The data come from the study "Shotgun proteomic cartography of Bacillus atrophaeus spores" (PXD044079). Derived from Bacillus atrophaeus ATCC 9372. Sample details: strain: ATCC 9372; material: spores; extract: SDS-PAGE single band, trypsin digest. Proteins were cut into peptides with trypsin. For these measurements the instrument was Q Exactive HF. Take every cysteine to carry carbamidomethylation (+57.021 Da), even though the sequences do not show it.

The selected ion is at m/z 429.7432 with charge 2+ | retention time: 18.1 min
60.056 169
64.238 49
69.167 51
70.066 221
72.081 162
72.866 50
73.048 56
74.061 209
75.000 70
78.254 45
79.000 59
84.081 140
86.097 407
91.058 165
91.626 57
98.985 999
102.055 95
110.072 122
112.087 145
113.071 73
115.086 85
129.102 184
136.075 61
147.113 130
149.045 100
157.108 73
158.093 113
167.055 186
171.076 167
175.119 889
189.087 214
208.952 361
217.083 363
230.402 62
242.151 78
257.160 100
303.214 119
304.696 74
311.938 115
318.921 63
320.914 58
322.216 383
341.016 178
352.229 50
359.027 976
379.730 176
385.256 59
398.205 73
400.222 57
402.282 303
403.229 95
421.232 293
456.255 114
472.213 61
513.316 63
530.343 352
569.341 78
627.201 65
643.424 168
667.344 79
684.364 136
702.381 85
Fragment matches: 175.119 -> y1, 403.229 -> y3, 702.381 -> y6, 456.255 -> b4, 569.341 -> b5, 684.364 -> b6, 157.108 -> y1-18, 158.093 -> y1-17, 667.344 -> b6-17, 421.232 -> prec-17^2, 72.081 -> imm. V, 86.097 -> imm. L/I, 102.055 -> imm. E, 112.087 -> imm. R-17
Proposed sequence: RVAELDR (good)
PTMs: none
Chemical formula: C35H63N13O12
Precursor mass error: -0.1 ppm
Bonds covered: 4 of 6
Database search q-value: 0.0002
Protein match: 2-hydroxyacid dehydrogenase (BATR1942_15240, A0ABN3ZEP6)
Protein's organism: Bacillus atrophaeus
Observed mass: 857.472 Da